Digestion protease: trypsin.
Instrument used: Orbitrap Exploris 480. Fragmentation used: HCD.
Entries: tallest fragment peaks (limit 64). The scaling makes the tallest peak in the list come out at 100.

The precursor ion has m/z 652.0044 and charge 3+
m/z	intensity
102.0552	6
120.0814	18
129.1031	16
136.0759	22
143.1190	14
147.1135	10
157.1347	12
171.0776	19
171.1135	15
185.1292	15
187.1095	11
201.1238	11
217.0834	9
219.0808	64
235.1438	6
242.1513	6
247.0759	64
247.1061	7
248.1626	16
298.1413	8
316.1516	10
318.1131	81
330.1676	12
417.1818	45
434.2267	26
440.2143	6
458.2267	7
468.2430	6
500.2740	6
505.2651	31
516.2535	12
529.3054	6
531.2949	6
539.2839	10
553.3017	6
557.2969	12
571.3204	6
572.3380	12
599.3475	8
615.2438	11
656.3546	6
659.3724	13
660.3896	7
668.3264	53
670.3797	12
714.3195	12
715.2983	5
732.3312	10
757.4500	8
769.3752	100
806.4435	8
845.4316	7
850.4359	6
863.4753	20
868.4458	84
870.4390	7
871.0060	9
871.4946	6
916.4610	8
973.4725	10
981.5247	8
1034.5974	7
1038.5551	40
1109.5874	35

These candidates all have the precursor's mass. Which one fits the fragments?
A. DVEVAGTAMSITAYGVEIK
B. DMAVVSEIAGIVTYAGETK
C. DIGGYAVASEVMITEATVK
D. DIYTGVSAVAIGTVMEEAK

(B)

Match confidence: almost certain
Labelled peaks: Imm-E at 102.0552, y1-H2O+ at 129.1031, Imm-Y at 136.0759, AV-CO internal at 143.1190, y1+ at 147.1135, IA-CO internal at 157.1347, AV internal at 171.1135, IA internal at 185.1292, VS internal at 187.1095, VT internal at 201.1238, SE internal at 217.0834, a2+ at 219.0808, IAG internal at 242.1513, b2+ at 247.0759, y2+ at 248.1626, VSE-H2O internal at 298.1413, VSE internal at 316.1516, b3+ at 318.1131, SEI internal at 330.1676, b4+ at 417.1818, y4+ at 434.2267, y5+ at 505.2651, b5+ at 516.2535, y6+ at 668.3264, b7-H2O+ at 714.3195, b7+ at 732.3312, y7+ at 769.3752, y8-H2O+ at 850.4359, y8+ at 868.4458, b10+ at 973.4725, y9+ at 981.5247, y10+ at 1038.5551, y11+ at 1109.5874